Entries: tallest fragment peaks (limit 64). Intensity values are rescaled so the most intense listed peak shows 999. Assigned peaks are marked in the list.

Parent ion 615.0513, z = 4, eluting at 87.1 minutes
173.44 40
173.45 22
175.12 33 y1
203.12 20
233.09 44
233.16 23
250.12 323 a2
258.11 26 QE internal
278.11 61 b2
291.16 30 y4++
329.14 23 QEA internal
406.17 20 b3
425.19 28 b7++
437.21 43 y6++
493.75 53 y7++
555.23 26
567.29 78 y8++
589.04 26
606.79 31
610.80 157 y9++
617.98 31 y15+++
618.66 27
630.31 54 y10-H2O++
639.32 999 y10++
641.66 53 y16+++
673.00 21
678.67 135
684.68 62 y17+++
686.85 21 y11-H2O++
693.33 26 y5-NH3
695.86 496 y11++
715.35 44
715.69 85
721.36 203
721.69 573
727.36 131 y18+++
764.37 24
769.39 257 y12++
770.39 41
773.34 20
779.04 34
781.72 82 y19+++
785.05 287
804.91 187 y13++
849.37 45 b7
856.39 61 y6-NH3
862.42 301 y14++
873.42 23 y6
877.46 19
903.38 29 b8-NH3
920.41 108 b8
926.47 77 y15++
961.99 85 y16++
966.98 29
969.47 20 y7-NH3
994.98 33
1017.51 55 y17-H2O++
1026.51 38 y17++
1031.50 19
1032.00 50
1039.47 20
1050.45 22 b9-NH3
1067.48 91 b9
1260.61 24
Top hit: NYQEAKDAFLGSFLYEYSRR [very strong]
Theoretical neutral mass: 2456.1761 Da; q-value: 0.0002; Protein's organism: Bos taurus; Measured neutral mass: 2456.176 Da

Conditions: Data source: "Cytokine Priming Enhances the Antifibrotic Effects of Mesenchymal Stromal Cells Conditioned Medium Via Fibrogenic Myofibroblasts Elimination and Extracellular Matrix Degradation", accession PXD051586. Taxon: Homo sapiens. Sample details: strain: adipose-derived mesenchymal stromal cells; material: conditioned medium; treatment: none (resting); extract: proteins retained on 3 kDa filter. Proteolysis: trypsin. Instrument: Orbitrap Fusion.